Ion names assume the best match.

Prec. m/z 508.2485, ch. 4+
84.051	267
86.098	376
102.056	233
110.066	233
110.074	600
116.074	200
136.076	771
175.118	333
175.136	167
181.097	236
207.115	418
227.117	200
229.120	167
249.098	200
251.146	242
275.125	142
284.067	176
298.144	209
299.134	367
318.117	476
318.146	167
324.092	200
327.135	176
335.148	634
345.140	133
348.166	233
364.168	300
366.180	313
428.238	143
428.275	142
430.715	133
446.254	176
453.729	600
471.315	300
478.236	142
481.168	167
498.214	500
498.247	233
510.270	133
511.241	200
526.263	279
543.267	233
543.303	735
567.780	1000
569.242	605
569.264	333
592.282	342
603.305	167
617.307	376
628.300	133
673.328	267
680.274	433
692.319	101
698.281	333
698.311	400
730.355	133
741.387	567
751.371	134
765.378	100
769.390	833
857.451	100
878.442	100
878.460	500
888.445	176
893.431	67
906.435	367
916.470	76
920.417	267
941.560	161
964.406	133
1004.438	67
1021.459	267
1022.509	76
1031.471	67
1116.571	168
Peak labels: 86.098 is L/I immonium, 110.074 is H immonium, 136.076 is Y immonium, 175.118 is y1, 318.117 is y2-NH3, 335.148 is y2, 453.729 is b8^2, 498.214 is y3, 510.270 is b9^2, 526.263 is b5-NH3, 567.780 is b10^2, 569.242 is y4, 617.307 is b11^2, 680.274 is y5-H2O, 698.281 is y5, 741.387 is a7, 751.371 is b7-H2O, 769.390 is b7, 878.442 is a8, 888.445 is b8-H2O, 906.435 is b8
ID: LTGRDPEHIDVVEAYC[Carbamidomethyl]R
Confidence: 0.99
Next best: none found
Chemical formula: C86H136N26O29S
Explained intensity: 46%
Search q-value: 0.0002
Species: Bacillus subtilis
Measured neutral mass: 2028.965 Da
Order not fixed by the main ion series: L1-E7

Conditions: This sample is of Bacillus subtilis origin. Experimental condition: extract: phosphopeptide enrichment. Peptides were produced with trypsin as the protease. The peptides were measured on TripleTOF 5600.